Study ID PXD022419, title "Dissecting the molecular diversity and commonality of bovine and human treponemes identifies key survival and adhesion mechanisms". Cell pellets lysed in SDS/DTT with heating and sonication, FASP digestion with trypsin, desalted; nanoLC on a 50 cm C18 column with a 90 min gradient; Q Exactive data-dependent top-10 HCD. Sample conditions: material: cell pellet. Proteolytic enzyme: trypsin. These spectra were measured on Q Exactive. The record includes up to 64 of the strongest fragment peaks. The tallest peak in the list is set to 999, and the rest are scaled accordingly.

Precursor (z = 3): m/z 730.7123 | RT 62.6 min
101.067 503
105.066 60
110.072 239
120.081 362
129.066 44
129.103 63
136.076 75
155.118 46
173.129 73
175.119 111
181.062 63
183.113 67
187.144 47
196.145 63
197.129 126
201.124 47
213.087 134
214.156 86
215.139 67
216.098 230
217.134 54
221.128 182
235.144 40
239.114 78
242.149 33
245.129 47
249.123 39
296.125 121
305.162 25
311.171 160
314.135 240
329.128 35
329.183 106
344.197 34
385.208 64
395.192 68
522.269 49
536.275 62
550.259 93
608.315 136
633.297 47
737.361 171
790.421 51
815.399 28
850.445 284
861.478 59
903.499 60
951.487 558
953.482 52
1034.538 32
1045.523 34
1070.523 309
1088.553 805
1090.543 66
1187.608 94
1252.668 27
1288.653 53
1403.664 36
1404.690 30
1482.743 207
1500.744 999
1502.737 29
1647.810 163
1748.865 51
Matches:
- LSQITFPDTVHTIETNAFR (firm, 99%)
Mods: none
Formula: C98H152N26O31
Calculated monoisotopic mass: 2189.1117 Da
Backbone bonds with an ion: 13 of 18
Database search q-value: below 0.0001
Peaks accounted for:
- y1, 175.119
- y5, 608.315
- y6, 737.361
- y7, 850.445
- y8, 951.487
- y9, 1088.553
- y10, 1187.608
- y11, 1288.653
- y13, 1500.744
- y14, 1647.810
- y15, 1748.865
- b2, 201.124
- b3, 329.183
- y2-NH3, 305.162
- y9-H2O, 1070.523
- y9-NH3^2, 536.275
- y13-H2O, 1482.743
- y14-H2O^2, 815.399
- b2-H2O, 183.113
- b3-H2O, 311.171
- a2, 173.129
- int IT-CO, 187.144
- int IT-H2O, 197.129
- int PD, 213.087
- int QI-CO, 214.156
- int IT, 215.139
- int SQ, 216.098
- int FP-CO, 217.134
- int TF-CO, 221.128
- int HT, 239.114
- int QI, 242.149
- int FP, 245.129
- int TF, 249.123
- int PDT-H2O, 296.125
- int PDT, 314.135
- int PDTVH, 550.259
- imm. H, 110.072
- imm. F, 120.081